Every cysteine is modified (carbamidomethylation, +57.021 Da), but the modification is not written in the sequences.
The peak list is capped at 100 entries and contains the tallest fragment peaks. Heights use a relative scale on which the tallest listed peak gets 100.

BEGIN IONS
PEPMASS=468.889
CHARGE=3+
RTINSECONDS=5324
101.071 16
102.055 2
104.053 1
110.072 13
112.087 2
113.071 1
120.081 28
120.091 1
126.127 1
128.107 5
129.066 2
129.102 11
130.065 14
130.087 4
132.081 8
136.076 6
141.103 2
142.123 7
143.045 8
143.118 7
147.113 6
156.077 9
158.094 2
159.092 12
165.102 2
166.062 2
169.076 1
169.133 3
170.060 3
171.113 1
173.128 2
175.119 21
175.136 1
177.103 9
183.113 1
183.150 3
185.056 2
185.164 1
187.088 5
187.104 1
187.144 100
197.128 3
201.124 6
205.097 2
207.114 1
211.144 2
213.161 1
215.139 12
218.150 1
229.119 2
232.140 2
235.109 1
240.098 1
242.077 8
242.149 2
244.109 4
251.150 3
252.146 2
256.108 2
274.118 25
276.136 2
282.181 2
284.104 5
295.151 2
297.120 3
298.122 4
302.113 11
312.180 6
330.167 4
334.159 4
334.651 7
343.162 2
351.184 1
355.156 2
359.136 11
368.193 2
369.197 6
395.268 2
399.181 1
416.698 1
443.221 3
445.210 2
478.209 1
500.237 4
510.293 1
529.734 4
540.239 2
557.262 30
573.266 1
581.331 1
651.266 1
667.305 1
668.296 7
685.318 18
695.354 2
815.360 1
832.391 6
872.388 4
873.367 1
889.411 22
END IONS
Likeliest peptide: TIDWGFQGGMHR (99%)
Molecular formula: C62H89N19O17S | Theoretical neutral mass: 1403.6405 Da | Matched intensity: 68% | Protein: Large ribosomal subunit protein uL3m (mrps-18C, P49404) | Position in protein: 230-241 | Organism: Caenorhabditis elegans | Precursor neutral mass: 1403.645 Da | Residues the ladder does not order: T1-I2
Peak assignments:
101.071 Q immonium
104.053 M immonium
110.072 H immonium
112.087 R-NH3 immonium
120.081 F immonium
158.094 y1-NH3
159.092 W immonium
175.119 y1
177.103 internal-GF-CO
187.144 a2
197.128 b2-H2O
201.124 internal-ID-CO
205.097 internal-GF
215.139 b2
229.119 internal-ID
244.109 internal-WG
274.118 internal-DW-CO
276.136 internal-FQ
295.151 y2-NH3
302.113 internal-DW
312.180 y2
330.167 b3
334.651 y6-NH3 2+
343.162 y6 2+
359.136 internal-DWG
416.698 y7 2+
443.221 y3
445.210 y8 2+
500.237 y4
529.734 y9-NH3 2+
540.239 y5-NH3
557.262 y5
573.266 b5
668.296 y6-NH3
685.318 y6
815.360 y7-NH3
832.391 y7
872.388 y8-NH3
889.411 y8

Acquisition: Species listed for the study: Caenorhabditis elegans and Homo sapiens. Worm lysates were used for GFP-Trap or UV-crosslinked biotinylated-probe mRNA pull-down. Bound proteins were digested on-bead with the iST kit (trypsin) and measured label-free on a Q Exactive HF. Proteolysis was carried out with trypsin. Instrument: Q Exactive HF, HCD.